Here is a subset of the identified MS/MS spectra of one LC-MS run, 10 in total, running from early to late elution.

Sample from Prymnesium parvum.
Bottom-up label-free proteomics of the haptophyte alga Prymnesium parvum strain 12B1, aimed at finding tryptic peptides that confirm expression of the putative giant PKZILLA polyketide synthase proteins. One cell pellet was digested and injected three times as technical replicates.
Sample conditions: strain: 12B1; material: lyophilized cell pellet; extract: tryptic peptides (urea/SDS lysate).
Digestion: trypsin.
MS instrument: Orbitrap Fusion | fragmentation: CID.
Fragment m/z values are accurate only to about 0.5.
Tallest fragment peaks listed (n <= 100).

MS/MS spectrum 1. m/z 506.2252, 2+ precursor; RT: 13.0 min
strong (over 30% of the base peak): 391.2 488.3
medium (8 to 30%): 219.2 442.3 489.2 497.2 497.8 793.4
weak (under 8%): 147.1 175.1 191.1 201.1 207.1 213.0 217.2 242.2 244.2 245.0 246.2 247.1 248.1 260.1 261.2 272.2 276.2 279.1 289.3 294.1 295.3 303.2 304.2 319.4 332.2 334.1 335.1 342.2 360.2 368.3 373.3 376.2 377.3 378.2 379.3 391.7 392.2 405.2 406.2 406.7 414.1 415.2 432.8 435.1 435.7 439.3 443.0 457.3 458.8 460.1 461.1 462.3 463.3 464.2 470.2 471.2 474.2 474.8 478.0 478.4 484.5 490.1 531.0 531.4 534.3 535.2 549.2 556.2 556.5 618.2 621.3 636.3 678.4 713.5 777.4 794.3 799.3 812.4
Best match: FADGSASGSGR
P(correct): 0.99
Mods: none | Chemical formula: C40H62N14O17 | Precursor error: -5.8 ppm | From protein: RNA helicase (AB1Y20_015762, A0AB34K3W6) | Organism: Prymnesium parvum | Residues the ladder does not order: F1-A2, G8-G10
Annotation:
b4	391.2
precursor-H2O++	497.2
y9	793.4
b2	219.2
y6	534.3
y5	463.3
y4	376.2
y9 isotope	794.3
a2	191.1
y8	678.4
y1	175.1
b5-H2O	460.1
b7	636.3
b6	549.2
y6 isotope	535.2
y5 isotope	464.2
b3	334.1
y4 isotope	377.3

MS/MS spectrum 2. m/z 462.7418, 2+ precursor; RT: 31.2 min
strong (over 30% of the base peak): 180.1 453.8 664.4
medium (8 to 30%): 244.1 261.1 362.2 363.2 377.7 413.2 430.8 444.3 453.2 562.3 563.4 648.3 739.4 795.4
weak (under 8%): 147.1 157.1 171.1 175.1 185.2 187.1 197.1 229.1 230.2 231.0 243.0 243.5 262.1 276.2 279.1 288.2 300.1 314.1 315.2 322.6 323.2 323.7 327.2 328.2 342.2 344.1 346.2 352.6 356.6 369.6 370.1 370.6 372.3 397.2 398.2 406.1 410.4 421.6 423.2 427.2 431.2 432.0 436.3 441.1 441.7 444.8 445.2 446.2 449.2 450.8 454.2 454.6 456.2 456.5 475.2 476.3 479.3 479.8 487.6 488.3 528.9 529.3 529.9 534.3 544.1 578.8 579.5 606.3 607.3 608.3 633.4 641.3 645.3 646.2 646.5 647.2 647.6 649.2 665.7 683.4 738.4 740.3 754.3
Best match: LM(ox)TSLTSR
P(correct): 0.99
Mods: oxidation on M2 | Chemical formula: C37H69N11O14S | Precursor error: -6.0 ppm | From protein: Plectin/eS10 N-terminal domain-containing protein (AB1Y20_018847, A0AB34JRI6) | Organism: Prymnesium parvum | Residues the ladder does not order: L1-M2, T6-S7
Annotation:
precursor-H2O++	453.8
y6	664.4
b2	261.1
b5	562.3
y5	563.4
y2-H2O or b2-NH3	244.1
b3	362.2
y3	363.2
y4	476.3
b4	449.2
y1-H2O	157.1
b4-H2O	431.2
b6-H2O	645.3
y3-NH3	346.2
y1	175.1

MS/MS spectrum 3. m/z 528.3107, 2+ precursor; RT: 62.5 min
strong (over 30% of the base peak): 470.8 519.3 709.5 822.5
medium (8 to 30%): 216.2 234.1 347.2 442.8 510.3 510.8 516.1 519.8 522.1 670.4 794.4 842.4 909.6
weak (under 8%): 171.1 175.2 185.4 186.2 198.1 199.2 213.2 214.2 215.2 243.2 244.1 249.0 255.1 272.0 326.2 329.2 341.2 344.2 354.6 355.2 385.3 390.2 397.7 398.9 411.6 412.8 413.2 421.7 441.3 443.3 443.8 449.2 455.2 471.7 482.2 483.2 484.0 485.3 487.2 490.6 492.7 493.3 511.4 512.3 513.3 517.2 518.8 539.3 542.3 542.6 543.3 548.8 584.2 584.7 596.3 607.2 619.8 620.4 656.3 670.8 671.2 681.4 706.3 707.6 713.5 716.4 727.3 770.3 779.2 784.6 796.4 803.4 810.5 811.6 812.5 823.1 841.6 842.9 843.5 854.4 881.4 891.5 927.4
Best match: DRGPLGLISK
P(correct): 0.99
Mods: none | Chemical formula: C46H82N14O14 | Precursor error: -6.3 ppm | From protein: ADP/ATP translocase (AB1Y20_013165, A0AB34IJT9) | Organism: Prymnesium parvum | Residues the ladder does not order: P4-L5
Annotation:
y9++	470.8
b8	822.5
b7	709.5
precursor-H2O++	519.3
y2	234.1
b9	909.6
a8	794.4
y3	347.2
y2-H2O	216.2
y8	784.6
b5	539.3
y4-NH3	443.3
b9-H2O	891.5
b2-NH3	255.1
b6	596.3
b3	329.2

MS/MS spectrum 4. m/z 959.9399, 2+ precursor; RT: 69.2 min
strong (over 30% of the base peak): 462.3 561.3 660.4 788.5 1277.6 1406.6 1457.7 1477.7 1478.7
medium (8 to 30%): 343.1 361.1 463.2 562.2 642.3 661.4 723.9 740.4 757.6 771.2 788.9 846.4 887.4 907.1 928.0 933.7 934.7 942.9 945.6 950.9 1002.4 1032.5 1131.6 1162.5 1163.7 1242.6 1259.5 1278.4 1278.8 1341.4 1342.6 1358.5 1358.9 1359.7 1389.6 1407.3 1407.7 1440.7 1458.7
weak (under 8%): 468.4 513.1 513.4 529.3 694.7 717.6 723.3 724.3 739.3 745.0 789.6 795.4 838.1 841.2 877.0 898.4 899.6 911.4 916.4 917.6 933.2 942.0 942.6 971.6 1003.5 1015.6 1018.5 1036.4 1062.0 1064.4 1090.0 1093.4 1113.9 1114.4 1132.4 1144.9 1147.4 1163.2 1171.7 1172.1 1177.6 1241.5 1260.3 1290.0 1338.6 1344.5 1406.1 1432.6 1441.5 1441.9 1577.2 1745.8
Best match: LNDVAEDC(cam)DVQVVTADR
P(correct): 0.99
Mods: carbamidomethylation on C8 | Chemical formula: C77H127N23O32S | Precursor error: -4.5 ppm | From protein: NYN domain-containing protein (AB1Y20_013450, A0AB34IHS0) | Organism: Prymnesium parvum | Residues the ladder does not order: L1-N2, T14-R17
Annotation:
y4	462.3
y5	561.3
y12	1406.6
y13 isotope	1478.7
y13	1477.7
y11	1277.6
b13	1457.7
y7	788.5
y6	660.4
y10	1162.5
b10	1131.6
b13 isotope	1458.7
b11	1259.5
y6 isotope	661.4
y9	1002.4
y5 isotope	562.2
y11 isotope	1278.4
y15++	846.4
b11-NH3	1242.6
y4 isotope	463.2
b6	642.3
y14++	788.9
b3	343.1
y8	887.4
b12	1358.5
b9	1032.5
b13-NH3	1440.7
b7-NH3	740.4
b7	757.6
precursor-H2O++	950.9
y12-NH3	1389.6
y9 isotope	1003.5
b10 isotope	1132.4
b10-NH3	1114.4
b5	513.4
b11-H2O	1241.5
b11 isotope	1260.3

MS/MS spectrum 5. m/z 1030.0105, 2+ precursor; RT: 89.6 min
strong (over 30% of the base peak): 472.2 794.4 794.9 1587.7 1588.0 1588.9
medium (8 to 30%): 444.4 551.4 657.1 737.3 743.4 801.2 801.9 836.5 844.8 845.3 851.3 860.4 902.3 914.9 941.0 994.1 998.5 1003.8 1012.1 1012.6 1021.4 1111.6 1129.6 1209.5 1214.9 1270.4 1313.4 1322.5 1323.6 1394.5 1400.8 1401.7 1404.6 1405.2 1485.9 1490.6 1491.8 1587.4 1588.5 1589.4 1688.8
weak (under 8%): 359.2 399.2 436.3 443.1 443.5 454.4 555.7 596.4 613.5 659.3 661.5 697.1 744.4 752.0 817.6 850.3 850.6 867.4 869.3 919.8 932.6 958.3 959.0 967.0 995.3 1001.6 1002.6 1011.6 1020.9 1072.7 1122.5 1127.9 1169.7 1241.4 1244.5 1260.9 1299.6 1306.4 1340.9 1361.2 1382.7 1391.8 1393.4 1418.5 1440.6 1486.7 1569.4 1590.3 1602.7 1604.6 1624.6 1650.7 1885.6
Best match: VTGTLPPALSTEELVDC(cam)EK
P(correct): 0.99
Mods: carbamidomethylation on C17 | Chemical formula: C88H147N21O33S | Precursor error: -6.1 ppm | From protein: Peptidase C1A papain C-terminal domain-containing protein (AB1Y20_001175, A0AB34KCT8) | Organism: Prymnesium parvum | Residues the ladder does not order: V1-T4, P7-A8, T11-D16, C17-K19
Annotation:
y14++	794.4
y14	1587.7
b5	472.2
y10	1209.5
y11	1322.5
y13	1490.6
y15++	851.3
b8	737.3
y11 isotope	1323.6
b14-H2O	1391.8
b9	850.6
y3	436.3
y9	1122.5
b4	359.2

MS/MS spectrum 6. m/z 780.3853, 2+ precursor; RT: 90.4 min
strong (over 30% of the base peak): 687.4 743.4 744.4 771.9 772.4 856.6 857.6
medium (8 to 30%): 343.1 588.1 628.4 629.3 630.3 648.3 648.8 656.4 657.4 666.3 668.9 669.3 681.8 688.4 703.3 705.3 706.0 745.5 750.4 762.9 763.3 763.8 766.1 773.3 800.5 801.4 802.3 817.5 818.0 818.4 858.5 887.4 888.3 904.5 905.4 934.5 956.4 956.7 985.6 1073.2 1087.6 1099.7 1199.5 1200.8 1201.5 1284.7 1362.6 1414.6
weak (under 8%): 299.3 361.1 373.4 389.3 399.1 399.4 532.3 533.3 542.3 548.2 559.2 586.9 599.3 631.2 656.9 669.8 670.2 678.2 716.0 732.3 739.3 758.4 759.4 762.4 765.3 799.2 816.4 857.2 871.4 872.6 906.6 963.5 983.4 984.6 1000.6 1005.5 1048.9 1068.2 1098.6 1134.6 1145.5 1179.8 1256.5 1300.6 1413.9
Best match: NDMTNQISPADLLK
P(correct): 0.99
Mods: none | Chemical formula: C65H110N18O24S | Precursor error: -6.4 ppm | From protein: proline--tRNA ligase (AB1Y20_000648, A0AB34K5F4) | Organism: Prymnesium parvum | Residues the ladder does not order: N1-M3, N5-Q6, P9-D11, L13-K14
Annotation:
y7	743.4
precursor-H2O++	771.9
b6-NH3	687.4
y8	856.6
y6	656.4
b7	817.5
b7-NH3	800.5
b3-H2O	343.1
b7-NH3 isotope	801.4
b8	904.5
y11	1199.5
b6-NH3 isotope	688.4
b8-NH3	887.4
b12	1300.6
b3	361.1
a5	548.2
b7-H2O	799.2
b9-H2O	983.4
y10	1098.6
y3	373.4
y5-NH3	542.3

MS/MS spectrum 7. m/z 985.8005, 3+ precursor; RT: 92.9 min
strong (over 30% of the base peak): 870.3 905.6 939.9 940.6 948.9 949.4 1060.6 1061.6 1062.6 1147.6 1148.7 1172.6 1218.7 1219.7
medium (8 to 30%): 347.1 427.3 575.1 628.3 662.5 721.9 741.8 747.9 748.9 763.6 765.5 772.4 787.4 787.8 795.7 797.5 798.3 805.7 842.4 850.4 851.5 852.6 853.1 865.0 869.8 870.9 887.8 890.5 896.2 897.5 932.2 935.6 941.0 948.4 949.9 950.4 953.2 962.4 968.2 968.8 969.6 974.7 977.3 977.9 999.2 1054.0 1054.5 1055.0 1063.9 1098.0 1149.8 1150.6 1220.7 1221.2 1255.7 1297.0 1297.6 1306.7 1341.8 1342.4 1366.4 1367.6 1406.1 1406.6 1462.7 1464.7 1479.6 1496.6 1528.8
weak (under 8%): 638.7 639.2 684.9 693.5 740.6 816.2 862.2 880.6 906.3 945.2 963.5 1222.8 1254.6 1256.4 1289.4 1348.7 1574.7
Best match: M(ox)HLASTDYGNFLQNEASPISTTTLAEK
P(correct): 0.99
Mods: oxidation on M1 | Chemical formula: C127H199N33O46S | Precursor error: -5.8 ppm | From protein: V-type proton ATPase subunit (AB1Y20_019006, A0AB34JRY3) | Organism: Prymnesium parvum | Residues the ladder does not order: M1-D7, G9-L12, N14-E15, A16-S17, P18-I19, T22-L24, A25-K27
Annotation:
y10	1060.6
y11 or b21++	1147.6
y12	1218.7
b17++	948.9
y15++	795.7
y8	850.4
b7	772.4
y7	763.6
y3	347.1
b13++	747.9
b8	935.6
y6	662.5
b6-H2O	639.2
b12-H2O	1348.7

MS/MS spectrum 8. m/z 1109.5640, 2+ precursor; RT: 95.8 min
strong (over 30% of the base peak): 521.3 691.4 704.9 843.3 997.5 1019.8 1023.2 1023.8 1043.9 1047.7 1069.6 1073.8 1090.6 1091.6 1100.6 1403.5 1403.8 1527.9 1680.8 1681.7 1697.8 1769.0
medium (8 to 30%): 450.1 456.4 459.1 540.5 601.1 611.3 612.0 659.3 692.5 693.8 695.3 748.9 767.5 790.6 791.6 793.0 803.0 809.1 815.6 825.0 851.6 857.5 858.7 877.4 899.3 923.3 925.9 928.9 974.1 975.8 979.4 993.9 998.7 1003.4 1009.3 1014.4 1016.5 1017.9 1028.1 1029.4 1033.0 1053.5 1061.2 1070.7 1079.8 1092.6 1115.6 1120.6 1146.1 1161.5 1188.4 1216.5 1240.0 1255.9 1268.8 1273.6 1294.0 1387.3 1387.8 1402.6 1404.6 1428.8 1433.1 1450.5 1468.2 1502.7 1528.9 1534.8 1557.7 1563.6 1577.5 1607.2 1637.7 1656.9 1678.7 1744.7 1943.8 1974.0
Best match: LTQYGHDSILSNVVGLADTSK
P(correct): 0.99
Mods: none | Chemical formula: C96H156N26O34 | Precursor error: -6.4 ppm | From protein: enoyl-CoA hydratase (AB1Y20_000089, A0AB34K5D5) | Organism: Prymnesium parvum | Residues the ladder does not order: L1-D7, S8-L10, N12-V13, G15-L16, D18-K21
Annotation:
b16	1697.8
y7	691.4
y11	1090.6
y14	1403.5
b14	1527.9
b9-H2O	997.5
y5	521.3
b17	1769.0
b16-NH3	1680.8
precursor-H2O++	1100.6
b16-NH3 isotope	1681.7
y8	790.6
y4	450.1
b9-H2O isotope	998.7
y7 isotope	692.5
b13	1428.8
b14 isotope	1528.9
b7	815.6
y8 isotope	791.6
y10	1003.4

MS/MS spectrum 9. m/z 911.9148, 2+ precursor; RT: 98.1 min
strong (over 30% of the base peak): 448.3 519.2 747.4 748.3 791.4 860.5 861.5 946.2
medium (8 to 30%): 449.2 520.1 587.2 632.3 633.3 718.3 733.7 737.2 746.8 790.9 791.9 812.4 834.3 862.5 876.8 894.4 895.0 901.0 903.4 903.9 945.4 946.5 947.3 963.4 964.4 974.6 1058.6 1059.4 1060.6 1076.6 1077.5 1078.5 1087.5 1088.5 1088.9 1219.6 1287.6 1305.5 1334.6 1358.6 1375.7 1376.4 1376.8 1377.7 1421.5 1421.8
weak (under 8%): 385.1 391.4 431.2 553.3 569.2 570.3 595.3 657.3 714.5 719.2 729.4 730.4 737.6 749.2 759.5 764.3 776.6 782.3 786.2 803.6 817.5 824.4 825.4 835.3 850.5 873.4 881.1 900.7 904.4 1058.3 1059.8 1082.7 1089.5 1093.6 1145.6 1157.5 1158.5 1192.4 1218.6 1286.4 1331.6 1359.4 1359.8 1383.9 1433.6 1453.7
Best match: EIC(cam)SDMNLIDLAGSER
P(correct): 0.99
Mods: carbamidomethylation on C3 | Chemical formula: C73H123N21O29S2 | Precursor error: -4.7 ppm | From protein: Kinesin motor domain-containing protein (AB1Y20_009661, A0AB34K2N5) | Organism: Prymnesium parvum | Residues the ladder does not order: E1-I2, C3-D5, G13-R16
Annotation:
y7	747.4
y4	448.3
y5	519.2
y7 isotope	748.3
y8	860.5
y4 isotope	449.2
y6	632.3
b8-H2O	945.4
b9	1076.6
b9-NH3	1059.4
b12-NH3	1358.6
y10	1087.5
b5-H2O	587.2
b11-NH3	1287.6
y5 isotope	520.1
b8	963.4
y14++	790.9
b12	1375.7
b6-H2O	718.3
y7-H2O	729.4
b12-NH3 isotope	1359.4
y4-NH3	431.2
b7	850.5
y11	1218.6

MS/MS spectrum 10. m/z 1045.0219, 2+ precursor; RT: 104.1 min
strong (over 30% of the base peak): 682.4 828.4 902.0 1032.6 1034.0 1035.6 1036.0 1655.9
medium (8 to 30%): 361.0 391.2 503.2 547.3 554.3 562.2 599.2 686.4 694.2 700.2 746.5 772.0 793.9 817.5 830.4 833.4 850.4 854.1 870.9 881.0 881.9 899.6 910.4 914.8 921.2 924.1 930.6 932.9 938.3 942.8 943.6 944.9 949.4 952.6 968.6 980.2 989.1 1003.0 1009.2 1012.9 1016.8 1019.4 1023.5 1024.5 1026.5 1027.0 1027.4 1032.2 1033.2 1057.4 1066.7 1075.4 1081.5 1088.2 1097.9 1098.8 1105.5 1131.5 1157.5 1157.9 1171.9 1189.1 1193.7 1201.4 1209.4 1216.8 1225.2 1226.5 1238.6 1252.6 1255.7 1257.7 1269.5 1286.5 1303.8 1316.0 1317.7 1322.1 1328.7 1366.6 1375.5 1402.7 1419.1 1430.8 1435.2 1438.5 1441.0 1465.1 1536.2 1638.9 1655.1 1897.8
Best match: TNAFPQLC(cam)INLANESLQR
P(correct): 0.99
Mods: carbamidomethylation on C8 | Chemical formula: C89H145N27O29S | Precursor error: -6.2 ppm | From protein: Myosin motor domain-containing protein (AB1Y20_003399, A0AB34JD81) | Organism: Prymnesium parvum | Residues the ladder does not order: T1-A3, P5-Q6, I9-N10, N13-R18
Annotation:
y14++	828.4
precursor-H2O++	1036.0
y14	1655.9
y15++	902.0
y11	1317.7
y6	746.5
y4 or a5	503.2
y10	1157.5
y7	817.5
y12	1430.8
y8	930.6
b11-NH3	1255.7
b17-NH3	1897.8